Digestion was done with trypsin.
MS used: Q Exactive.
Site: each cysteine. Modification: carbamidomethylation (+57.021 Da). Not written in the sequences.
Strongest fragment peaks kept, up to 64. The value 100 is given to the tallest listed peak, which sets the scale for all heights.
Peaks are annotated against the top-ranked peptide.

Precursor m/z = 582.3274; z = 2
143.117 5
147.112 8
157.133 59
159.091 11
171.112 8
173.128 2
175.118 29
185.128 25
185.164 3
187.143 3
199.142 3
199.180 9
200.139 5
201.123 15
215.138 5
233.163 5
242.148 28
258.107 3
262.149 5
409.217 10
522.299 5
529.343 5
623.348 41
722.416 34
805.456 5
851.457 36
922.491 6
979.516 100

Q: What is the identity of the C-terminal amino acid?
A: The residue is arginine (R).

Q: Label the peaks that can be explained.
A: 175.12 [y1 +R] | 262.15 [y2 +S] | 409.22 [y3 +F] | 522.30 [y4 +L] | 623.35 [y5 +T] | 722.42 [y6 +V] | 851.46 [y7 +E] | 922.49 [y8 +A] | 979.52 [y9 +G] | 185.13 [b2 +AL] | 242.15 [b3 +G] | 157.13 [a2] | 143.12 [int. LG-CO] | 171.11 [int. LG] | 173.13 [int. VT-CO] | 187.14 [int. TL-CO] | 201.12 [int. VT] | 215.14 [int. TL] | 258.11 [int. GAE]

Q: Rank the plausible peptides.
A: ALGAEVTLFSR
Conf.: very high, 99%

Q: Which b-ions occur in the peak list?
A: b2 and b3.

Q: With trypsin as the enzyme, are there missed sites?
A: No, none.

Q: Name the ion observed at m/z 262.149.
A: What appears at m/z 262.149 is y2, namely the last 2 residues (SR), charge 1+.